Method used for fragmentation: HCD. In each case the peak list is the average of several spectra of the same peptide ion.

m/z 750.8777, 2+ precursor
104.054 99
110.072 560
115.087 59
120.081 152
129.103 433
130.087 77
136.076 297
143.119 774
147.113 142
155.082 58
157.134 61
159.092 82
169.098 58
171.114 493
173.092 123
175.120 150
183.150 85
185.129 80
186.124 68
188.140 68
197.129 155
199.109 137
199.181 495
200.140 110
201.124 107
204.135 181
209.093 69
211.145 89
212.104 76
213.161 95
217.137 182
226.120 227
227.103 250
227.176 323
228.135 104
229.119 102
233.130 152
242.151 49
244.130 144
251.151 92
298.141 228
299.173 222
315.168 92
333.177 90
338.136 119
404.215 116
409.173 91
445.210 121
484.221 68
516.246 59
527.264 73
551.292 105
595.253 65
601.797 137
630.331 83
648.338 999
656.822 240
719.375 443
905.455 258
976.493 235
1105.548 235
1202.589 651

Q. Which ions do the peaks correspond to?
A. {"y1": 147.11, "y2": 204.14, "y3": 333.18, "y4": 404.22, "y6": 648.34, "y7": 719.38, "y8": 905.46, "y9": 976.49, "y11": 1202.59, "y11^2": 601.80, "b2": 171.11, "b3": 299.17, "y1-H2O": 129.10, "y1-NH3": 130.09, "y2-H2O": 186.12, "y3-H2O": 315.17, "y6-H2O": 630.33, "y12-H2O^2": 656.82, "a2": 143.12, "int AP": 169.10, "int PE-CO": 199.11, "int PE-H2O": 209.09, "int QP": 226.12, "int PE": 227.10, "int IQ": 242.15, "int PEA": 298.14, "int PFAE": 445.21, "int PEAW": 484.22, "imm(F)": 120.08, "imm(W)": 159.09}

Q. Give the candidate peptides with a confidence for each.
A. GIQPEAWAPFAEGK
Reliability: near certain

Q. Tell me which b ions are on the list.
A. b2 and b3.

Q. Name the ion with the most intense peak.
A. The signal at m/z 648.338 corresponds to y6, namely the last 6 residues (PFAEGK), charge 1+.